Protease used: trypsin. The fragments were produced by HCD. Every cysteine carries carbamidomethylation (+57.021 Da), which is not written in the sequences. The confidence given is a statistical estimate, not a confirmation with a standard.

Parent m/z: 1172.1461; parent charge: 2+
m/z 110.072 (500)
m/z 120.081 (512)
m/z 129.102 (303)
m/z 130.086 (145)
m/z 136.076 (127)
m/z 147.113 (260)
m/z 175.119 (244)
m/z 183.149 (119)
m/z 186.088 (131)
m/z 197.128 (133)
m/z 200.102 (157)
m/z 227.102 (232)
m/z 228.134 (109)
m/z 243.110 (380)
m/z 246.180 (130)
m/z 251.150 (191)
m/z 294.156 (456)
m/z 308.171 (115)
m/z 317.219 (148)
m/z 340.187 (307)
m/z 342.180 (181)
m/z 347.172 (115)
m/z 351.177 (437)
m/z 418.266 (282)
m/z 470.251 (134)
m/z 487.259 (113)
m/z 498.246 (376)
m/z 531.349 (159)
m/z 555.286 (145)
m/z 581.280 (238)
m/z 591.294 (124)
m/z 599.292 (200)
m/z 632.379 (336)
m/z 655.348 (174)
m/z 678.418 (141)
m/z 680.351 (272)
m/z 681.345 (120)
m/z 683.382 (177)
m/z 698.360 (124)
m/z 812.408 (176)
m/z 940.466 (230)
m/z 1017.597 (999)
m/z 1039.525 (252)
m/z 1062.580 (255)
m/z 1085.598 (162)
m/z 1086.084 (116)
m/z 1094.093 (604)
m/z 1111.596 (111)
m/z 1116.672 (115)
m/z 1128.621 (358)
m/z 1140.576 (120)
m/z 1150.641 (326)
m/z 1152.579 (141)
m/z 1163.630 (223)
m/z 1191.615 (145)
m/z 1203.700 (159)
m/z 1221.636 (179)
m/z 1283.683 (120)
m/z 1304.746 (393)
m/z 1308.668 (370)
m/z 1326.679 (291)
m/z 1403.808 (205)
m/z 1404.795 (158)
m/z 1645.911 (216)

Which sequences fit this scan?
[Carbamyl]-IHGFTVNQVTSVPELFLTAVK
Confidence in the match: 0.99

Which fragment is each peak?
110.072 = H immonium, 120.081 = F immonium, 129.102 = a1, 130.086 = y1-NH3, 147.113 = y1, 197.128 = internal VP, 227.102 = internal PE, 228.134 = internal QV, 243.110 = internal NQ, 246.180 = y2, 294.156 = b2, 317.219 = y3, 340.187 = internal PEL, 342.180 = internal VNQ, 351.177 = b3, 418.266 = y4, 470.251 = a4, 498.246 = b4, 531.349 = y5, 581.280 = b5-H2O, 599.292 = b5, 678.418 = y6, 680.351 = b6-H2O, 698.360 = b6, 812.408 = b7, 940.466 = b8, 1017.597 = y9, 1039.525 = b9, 1094.093 = y20++, 1116.672 = y10, 1140.576 = b10, 1163.630 = precursor-NH3++, 1203.700 = y11, 1304.746 = y12, 1308.668 = b12-H2O, 1326.679 = b12, 1403.808 = y13, 1645.911 = y15

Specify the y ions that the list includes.
y1, y2, y3, y4, y5, y6, y9, y10, y11, y12, y13, y15 and y20.

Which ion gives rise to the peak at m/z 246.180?
The peak at m/z 246.180 is y2: the last 2 residues (VK), charge 1+.